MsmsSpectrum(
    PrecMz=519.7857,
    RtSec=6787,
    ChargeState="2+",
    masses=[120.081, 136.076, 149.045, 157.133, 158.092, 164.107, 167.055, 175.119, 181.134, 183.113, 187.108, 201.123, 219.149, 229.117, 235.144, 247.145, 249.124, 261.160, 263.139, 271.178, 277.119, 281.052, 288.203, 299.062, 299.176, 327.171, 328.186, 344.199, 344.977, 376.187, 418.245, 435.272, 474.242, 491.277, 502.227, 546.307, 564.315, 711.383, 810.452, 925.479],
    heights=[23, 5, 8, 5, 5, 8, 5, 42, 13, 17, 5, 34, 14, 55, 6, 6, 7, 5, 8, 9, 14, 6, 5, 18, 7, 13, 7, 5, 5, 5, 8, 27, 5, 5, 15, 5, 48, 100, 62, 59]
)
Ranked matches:
1) LDVFEFLR [99%]
Mods: none
Molecular formula: C50H75N11O13
Calculated mass: 1037.5546 Da
Mass error: +2.2 ppm
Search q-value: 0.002
Protein match: TATA-binding protein interacting (TIP20) domain-containing protein (A0A8R2GDZ6)
Location: 1122-1129
Species: Bombyx mori
Precursor neutral mass: 1037.557 Da
Residues the ladder does not order: none
Identified fragments: imm. F at 120.081; y1-NH3 at 158.092; y1 at 175.119; a2 at 201.123; internal-VF-CO at 219.149; b2 at 229.117; internal-VF at 247.145; internal-FE-CO at 249.124; internal-FL at 261.160; y2-NH3 at 271.178; internal-FE at 277.119; y2 at 288.203; b3 at 328.186; internal-VFE at 376.187; y3-NH3 at 418.245; y3 at 435.272; y4-H2O at 546.307; y4 at 564.315; y5 at 711.383; y6 at 810.452; y7 at 925.479

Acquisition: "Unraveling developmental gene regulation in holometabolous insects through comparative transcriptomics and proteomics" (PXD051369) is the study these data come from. This one is from Bombyx mori. Recorded for this sample: material: whole animal; time: egg, freshly laid (white); stage: egg. Digestion enzyme: trypsin. How were the spectra acquired? On Orbitrap Exploris 480, using HCD.